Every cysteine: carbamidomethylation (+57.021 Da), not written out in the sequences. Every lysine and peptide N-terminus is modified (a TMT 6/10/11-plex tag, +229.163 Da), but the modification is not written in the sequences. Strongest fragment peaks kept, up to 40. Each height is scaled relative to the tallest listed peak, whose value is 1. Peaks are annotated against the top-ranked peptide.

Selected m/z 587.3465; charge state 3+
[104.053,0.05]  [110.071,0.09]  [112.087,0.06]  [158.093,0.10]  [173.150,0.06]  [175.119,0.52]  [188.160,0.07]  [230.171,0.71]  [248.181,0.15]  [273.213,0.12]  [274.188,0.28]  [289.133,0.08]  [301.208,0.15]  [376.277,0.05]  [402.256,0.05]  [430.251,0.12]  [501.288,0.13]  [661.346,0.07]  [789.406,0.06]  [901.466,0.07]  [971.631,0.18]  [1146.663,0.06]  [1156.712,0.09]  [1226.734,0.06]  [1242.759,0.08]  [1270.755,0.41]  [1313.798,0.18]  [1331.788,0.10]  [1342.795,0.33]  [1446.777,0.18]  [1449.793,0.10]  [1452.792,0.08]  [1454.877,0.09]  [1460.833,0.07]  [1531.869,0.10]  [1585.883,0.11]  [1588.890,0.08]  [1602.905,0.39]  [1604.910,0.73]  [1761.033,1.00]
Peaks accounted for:
  104.053 immonium M
  112.087 immonium R-NH3
  158.093 y1-NH3
  175.119 y1
  230.171 whole tag
  273.213 a1
  289.133 y2-NH3
  301.208 b1
  402.256 a2
  430.251 b2
  501.288 b3
  661.346 y6
  789.406 y7
  971.631 b5
  1146.663 y8
  1156.712 b7
  1242.759 a8
  1270.755 b8
  1454.877 b10
Plausible peptides:
1) AEALKQGNAIMR - 0.99
Calculated mass: 1759.0180 Da
Bonds covered: 10 of 11
Protein: Nuclear pore complex protein Nup107 (NUP107, P57740)
Residues: 686-697
Protein's organism: Homo sapiens
Measured neutral mass: 1759.018 Da
Stretches of unproven order: A9-I10

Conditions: The sample was sourced from Homo sapiens. The digest was prepared with trypsin. The mass spectrometer used for acquisition was Q Exactive HF-X. Note that fragments of known charge are reported as if singly charged.